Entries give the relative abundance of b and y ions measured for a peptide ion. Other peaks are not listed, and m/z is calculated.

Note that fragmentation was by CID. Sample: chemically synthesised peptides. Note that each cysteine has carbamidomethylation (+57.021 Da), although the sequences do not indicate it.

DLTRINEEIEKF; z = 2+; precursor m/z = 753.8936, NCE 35
294.181; 0.100 = y2
423.224; 0.060 = y3
486.267; 0.070 = b4
536.308; 0.050 = y4
542.785; 0.020 = b9^2
589.314; 0.020 = y9^2
599.351; 0.050 = b5
607.307; 0.020 = b10^2
639.838; 0.030 = y10^2
665.350; 0.070 = y5
671.354; 0.020 = b11^2
696.380; 0.350 = y11^2
713.394; 0.070 = b6
794.393; 0.020 = y6
842.437; 0.190 = b7
908.436; 0.030 = y7
971.479; 0.410 = b8
1021.520; 0.030 = y8
1084.563; 0.670 = b9
1213.606; 1.000 = b10
1341.701; 0.030 = b11

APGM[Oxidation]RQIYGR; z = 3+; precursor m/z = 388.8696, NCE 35
169.097; 0.049 = b2
329.160; 0.016 = b6^2
395.204; 0.098 = y3
396.727; 0.033 = y6^2
467.234; 0.082 = b8^2
470.245; 0.016 = y7^2
498.756; 1.000 = y8^2
508.288; 0.016 = y4
547.282; 0.328 = y9^2

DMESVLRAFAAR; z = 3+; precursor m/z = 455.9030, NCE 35
247.075; 0.100 = b2
317.193; 0.030 = y3
346.204; 0.040 = y6^2
376.117; 0.050 = b3
402.746; 0.090 = y7^2
416.205; 0.090 = b7^2
464.262; 0.020 = y4
495.796; 0.210 = y9^2
525.258; 0.020 = b9^2
535.299; 0.080 = y5
560.317; 1.000 = y10^2
562.218; 0.020 = b5

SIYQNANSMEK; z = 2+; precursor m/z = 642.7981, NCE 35
201.123; 0.030 = b2
276.155; 0.030 = y2
364.187; 0.040 = b3
407.196; 0.030 = y3
461.208; 0.020 = y8^2
492.245; 0.030 = b4
494.228; 0.080 = y4
542.740; 1.000 = y9^2
599.282; 0.010 = y10^2
606.288; 0.040 = b5
608.271; 0.110 = y5
677.325; 0.030 = b6
679.308; 0.100 = y6
791.368; 0.020 = b7
793.351; 0.250 = y7
878.400; 0.020 = b8
921.409; 0.160 = y8
1009.441; 0.020 = b9
1084.473; 0.240 = y9
1138.483; 0.030 = b10

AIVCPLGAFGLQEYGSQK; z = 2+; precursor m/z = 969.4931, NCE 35
284.197; 0.010 = b3
362.203; 0.020 = y3
419.225; 0.060 = y4
444.228; 0.070 = b4
541.280; 0.030 = b5
582.288; 0.100 = y5
642.815; 0.010 = y12^2
654.364; 0.080 = b6
699.357; 0.020 = y13^2
711.331; 0.170 = y6
747.883; 0.410 = y14^2
782.423; 0.220 = b8
827.898; 1.000 = y15^2
839.389; 0.150 = y7
877.433; 0.290 = y16^2
929.491; 0.250 = b9
933.975; 0.050 = y17^2
952.473; 0.110 = y8
986.513; 0.070 = b10
1009.495; 0.370 = y9
1099.597; 0.170 = b11
1156.563; 0.420 = y10
1227.655; 0.200 = b12
1284.622; 0.350 = y12
1356.698; 0.090 = b13
1397.706; 0.050 = y13
1494.759; 0.600 = y14
1519.761; 0.100 = b14
1576.783; 0.030 = b15
1654.789; 0.070 = y15
1791.873; 0.020 = b17

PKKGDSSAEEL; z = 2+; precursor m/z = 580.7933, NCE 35
226.155; 0.050 = b2
261.145; 0.010 = y2
354.250; 0.020 = b3
386.203; 0.020 = b8^2
450.725; 0.140 = b9^2
461.224; 0.020 = y4
515.246; 1.000 = b10^2
526.298; 0.090 = b5
532.267; 0.050 = y10^2
548.256; 0.080 = y5
613.330; 0.030 = b6
635.288; 0.030 = y6
700.362; 0.040 = b7
771.400; 0.080 = b8
807.337; 0.030 = y8
900.442; 0.200 = b9
935.432; 0.070 = y9
1029.485; 0.030 = b10

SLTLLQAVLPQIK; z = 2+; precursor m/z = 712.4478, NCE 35
260.197; 0.010 = y2
485.308; 1.000 = y4
528.339; 0.030 = b5
598.392; 0.210 = y5
612.390; 0.010 = y11^2
656.398; 0.030 = b6
697.461; 0.110 = y6
727.435; 0.030 = b7
768.498; 0.090 = y7
826.503; 0.120 = b8
896.556; 0.110 = y8
939.587; 0.450 = b9
1009.640; 0.030 = y9
1277.783; 0.070 = b12

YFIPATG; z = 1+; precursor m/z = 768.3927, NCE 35
311.139; 0.020 = b2
345.177; 1.000 = y4
424.223; 0.030 = b3
458.261; 0.090 = y5
592.313; 0.120 = b5
693.361; 0.300 = b6

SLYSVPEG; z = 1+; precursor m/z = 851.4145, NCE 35
302.135; 0.392 = y3
364.187; 0.078 = b3
401.203; 0.059 = y4
451.219; 0.039 = b4
488.235; 0.039 = y5
550.287; 1.000 = b5
651.298; 0.039 = y6
776.383; 0.039 = b7

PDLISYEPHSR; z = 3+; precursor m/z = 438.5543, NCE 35
175.119; 0.020 = y1
200.109; 0.070 = y3^2
213.087; 0.320 = b2
248.635; 0.590 = y4^2
262.151; 0.120 = y2
313.156; 0.020 = y5^2
326.171; 0.340 = b3
394.688; 0.110 = y6^2
399.210; 0.140 = y3
494.746; 0.430 = y8^2
496.263; 1.000 = y4
526.287; 0.110 = b5
551.288; 0.320 = y9^2
608.801; 0.260 = y10^2
625.305; 0.160 = y5
689.350; 0.080 = b6
788.369; 0.070 = y6
818.393; 0.090 = b7
875.401; 0.210 = y7

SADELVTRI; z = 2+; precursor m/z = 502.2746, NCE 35
159.076; 0.010 = b2
244.663; 0.010 = y4^2
274.103; 0.030 = b3
288.203; 0.060 = y2
389.251; 0.160 = y3
403.146; 0.030 = b4
423.240; 0.070 = y7^2
436.727; 1.000 = b8^2
488.319; 0.210 = y4
516.230; 0.070 = b5
601.403; 0.070 = y5
615.298; 0.080 = b6
716.346; 0.040 = b7
730.446; 0.030 = y6
845.473; 0.060 = y7
872.447; 0.240 = b8

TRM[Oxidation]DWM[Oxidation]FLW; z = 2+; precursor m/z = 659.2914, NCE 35
205.097; 0.090 = y1
318.181; 0.060 = y2
465.250; 0.040 = y3
500.704; 0.140 = b7^2
520.218; 0.030 = b4
557.246; 1.000 = b8^2
612.285; 0.030 = y4
706.298; 0.040 = b5
798.364; 0.010 = y5
853.333; 0.100 = b6
1000.402; 0.140 = b7
1060.427; 0.010 = y7
1113.486; 0.430 = b8